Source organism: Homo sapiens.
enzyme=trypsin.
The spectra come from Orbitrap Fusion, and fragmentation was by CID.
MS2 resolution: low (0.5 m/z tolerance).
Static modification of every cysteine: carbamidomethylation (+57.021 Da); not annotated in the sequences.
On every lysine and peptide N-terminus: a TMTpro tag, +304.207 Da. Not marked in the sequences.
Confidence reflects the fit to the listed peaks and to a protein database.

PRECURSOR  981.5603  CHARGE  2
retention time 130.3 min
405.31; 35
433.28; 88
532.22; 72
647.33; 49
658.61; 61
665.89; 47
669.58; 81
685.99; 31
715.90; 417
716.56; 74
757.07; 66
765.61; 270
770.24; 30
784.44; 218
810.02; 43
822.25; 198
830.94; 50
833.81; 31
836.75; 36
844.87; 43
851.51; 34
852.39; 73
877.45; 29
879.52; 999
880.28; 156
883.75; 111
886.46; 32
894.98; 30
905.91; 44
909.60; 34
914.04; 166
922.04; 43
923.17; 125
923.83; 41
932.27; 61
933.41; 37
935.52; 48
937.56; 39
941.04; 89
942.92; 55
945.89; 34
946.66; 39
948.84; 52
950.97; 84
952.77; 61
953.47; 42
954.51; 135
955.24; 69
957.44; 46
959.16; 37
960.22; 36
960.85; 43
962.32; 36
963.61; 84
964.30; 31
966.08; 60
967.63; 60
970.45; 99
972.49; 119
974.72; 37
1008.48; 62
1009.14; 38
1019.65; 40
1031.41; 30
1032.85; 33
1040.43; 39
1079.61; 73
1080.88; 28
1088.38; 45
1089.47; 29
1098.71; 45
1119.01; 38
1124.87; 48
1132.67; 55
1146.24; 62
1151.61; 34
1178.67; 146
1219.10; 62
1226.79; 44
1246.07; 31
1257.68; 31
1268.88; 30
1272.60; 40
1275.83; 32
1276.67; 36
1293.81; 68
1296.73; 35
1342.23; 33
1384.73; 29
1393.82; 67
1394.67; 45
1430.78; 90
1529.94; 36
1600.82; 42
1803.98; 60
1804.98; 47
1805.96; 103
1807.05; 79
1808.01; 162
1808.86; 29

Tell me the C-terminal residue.
Valine, V.

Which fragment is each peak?
405.31 is a2 | 433.28 is y4 or b2 | 669.58 is b4 | 715.90 is y10²⁺ or b8²⁺ | 765.61 is y11²⁺ or b9²⁺ | 784.44 is b5 | 822.25 is b10²⁺ | 879.52 is b11²⁺ | 914.04 is b12-H2O²⁺ | 923.17 is b12²⁺ | 972.49 is precursor-H2O²⁺ | 1079.61 is y7 | 1178.67 is y8 | 1276.67 is y9-NH3 | 1293.81 is y9 | 1430.78 is y10 or b8 | 1600.82 is y12

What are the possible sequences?
GAVHDVKDVLDSV
Est. probability: 98%
Could also be: nothing close

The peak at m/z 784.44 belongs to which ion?
The signal at m/z 784.44 corresponds to b5, namely the first 5 residues (GAVHD), charge 1+.

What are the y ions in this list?
y7, y8, y9 and y12.